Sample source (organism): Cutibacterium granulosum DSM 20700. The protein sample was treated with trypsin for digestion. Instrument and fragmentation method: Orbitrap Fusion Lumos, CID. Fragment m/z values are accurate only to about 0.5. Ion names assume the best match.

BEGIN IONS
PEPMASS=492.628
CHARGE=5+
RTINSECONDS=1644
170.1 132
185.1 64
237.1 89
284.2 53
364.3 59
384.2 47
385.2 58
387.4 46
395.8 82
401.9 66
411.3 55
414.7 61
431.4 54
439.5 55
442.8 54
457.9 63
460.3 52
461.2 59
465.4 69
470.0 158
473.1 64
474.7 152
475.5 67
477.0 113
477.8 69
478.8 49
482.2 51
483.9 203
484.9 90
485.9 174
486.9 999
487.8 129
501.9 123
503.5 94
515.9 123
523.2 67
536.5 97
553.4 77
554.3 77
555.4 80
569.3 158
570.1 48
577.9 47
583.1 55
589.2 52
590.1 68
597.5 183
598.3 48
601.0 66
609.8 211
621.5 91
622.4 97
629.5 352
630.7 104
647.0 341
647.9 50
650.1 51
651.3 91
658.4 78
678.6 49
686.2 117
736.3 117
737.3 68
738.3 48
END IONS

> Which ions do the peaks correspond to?
461.2 [y4], 736.3 [y6], 486.9 [y8(2+)], 629.5 [y11(2+)], 503.5 [y13(3+)], 477.0 [b8(2+)], 621.5 [y5 or b11-H2O(2+)], 737.3 [y6 M+1]

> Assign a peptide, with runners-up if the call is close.
1. WM[Oxidation]VHGTSHHLGLDVHDC[Carbamidomethyl]SQAR (0.98)

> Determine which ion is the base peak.
The peak at m/z 486.9 is the ion y8(2+), which here means the last 8 residues (VHDCSQAR), charge 2+.

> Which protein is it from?
Xaa-Pro aminopeptidase (H641_07512, U1GC03), residues 409 to 429; number of other genes with the same peptide: 1.

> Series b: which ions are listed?
b8.

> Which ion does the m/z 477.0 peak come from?
Ion: b8(2+). m/z: 477.0. Corresponds to the first 8 residues (WMVHGTSH), charge 2+.